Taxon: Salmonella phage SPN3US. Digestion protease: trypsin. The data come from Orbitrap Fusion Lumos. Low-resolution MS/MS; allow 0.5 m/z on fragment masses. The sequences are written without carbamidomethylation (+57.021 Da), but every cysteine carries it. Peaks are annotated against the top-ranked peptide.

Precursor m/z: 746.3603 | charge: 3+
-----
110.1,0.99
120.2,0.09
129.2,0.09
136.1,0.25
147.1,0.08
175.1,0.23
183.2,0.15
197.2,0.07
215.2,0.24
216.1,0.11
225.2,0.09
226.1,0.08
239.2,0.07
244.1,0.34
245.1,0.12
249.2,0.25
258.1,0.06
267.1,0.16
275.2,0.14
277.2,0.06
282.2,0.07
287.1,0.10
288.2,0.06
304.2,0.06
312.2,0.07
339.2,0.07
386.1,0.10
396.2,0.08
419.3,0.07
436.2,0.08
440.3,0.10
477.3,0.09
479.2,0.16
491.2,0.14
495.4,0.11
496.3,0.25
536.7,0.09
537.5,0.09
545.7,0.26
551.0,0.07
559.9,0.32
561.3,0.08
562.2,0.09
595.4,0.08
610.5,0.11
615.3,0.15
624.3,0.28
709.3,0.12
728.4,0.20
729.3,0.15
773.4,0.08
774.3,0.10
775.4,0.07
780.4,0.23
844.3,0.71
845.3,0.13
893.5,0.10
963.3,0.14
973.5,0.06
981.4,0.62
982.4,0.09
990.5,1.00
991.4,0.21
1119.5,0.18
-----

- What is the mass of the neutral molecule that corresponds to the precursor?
  2236.059 Da, from (m/z − 1.00728) × 3.

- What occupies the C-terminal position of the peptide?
  Residue: arginine (R).

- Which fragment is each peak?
  175.1 y(1) +R
312.2 y(2) +H
496.3 y(4) +PS
595.4 y(5) +V
709.3 y(6) +N
780.4 y(7) +A
893.5 y(8) +I
990.5 y(9) +P
1119.5 y(10) +E
304.2 b(2) +FR
419.3 b(3) +D
844.3 b(6) +YFD
981.4 b(7) +H
491.2 b(7)^2+
559.9 b(8)^2+ +H
624.3 b(9)^2+ +E
479.2 y(4)-NH3
973.5 y(9)-NH3
287.1 b(2)-NH3
615.3 b(9)-H2O^2+
963.3 b(7)-H2O or b(16)^2+
110.1 imm. H
136.1 imm. Y
845.3 b(6) isotope
982.4 b(7) isotope
991.4 y(9) isotope

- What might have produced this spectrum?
  FRDYFDHHEPIANVPSHR [99%]

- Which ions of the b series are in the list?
  b2, b3, b6, b7, b8 and b9.

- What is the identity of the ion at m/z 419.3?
  At m/z 419.3: b(3), corresponding to the first 3 residues (FRD), charge 1+.

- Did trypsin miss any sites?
  Yes, 1; the enzyme did not cut after R2.